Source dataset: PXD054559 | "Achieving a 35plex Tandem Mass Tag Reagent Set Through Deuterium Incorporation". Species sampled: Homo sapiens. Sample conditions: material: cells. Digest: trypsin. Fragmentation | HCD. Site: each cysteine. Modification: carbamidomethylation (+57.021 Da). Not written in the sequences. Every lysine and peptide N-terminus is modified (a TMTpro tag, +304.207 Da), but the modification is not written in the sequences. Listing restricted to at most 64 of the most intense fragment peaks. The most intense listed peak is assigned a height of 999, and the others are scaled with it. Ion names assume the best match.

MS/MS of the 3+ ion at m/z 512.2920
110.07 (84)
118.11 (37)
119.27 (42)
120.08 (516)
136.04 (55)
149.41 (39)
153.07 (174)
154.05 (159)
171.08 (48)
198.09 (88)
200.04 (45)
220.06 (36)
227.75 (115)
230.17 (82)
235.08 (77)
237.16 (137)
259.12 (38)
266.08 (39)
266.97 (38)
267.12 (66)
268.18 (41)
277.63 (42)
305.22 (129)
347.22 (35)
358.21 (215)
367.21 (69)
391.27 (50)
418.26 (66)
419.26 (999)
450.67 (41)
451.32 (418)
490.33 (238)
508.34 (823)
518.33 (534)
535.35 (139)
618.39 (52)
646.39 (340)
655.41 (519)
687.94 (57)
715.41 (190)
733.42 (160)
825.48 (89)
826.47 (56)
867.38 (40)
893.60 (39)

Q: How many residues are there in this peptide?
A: Its length is 8 residues.

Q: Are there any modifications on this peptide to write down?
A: Yes; oxidation on M5.

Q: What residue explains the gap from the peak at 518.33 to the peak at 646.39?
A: The gap comes to 128.06. The residue that fits is glutamine (Q), residue mass 128.06.

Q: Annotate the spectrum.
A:
m/z 419.26: b1
m/z 508.34: y2
m/z 518.33: b2
m/z 655.41: y3
m/z 120.08: immonium F
m/z 451.32: y1
m/z 646.39: b3
m/z 490.33: a2
m/z 715.41: b4-H2O
m/z 733.42: b4
m/z 305.22: intact tag
m/z 825.48: y5-CH4SO
m/z 235.08: internal SM(ox)
m/z 618.39: a3
m/z 391.27: a1

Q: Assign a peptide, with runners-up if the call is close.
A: NVQSM(ox)FGK [firm]

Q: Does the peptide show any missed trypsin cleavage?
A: Zero.

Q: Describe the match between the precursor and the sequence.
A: The computed m/z is 512.2896; the error is therefore +4.6 ppm.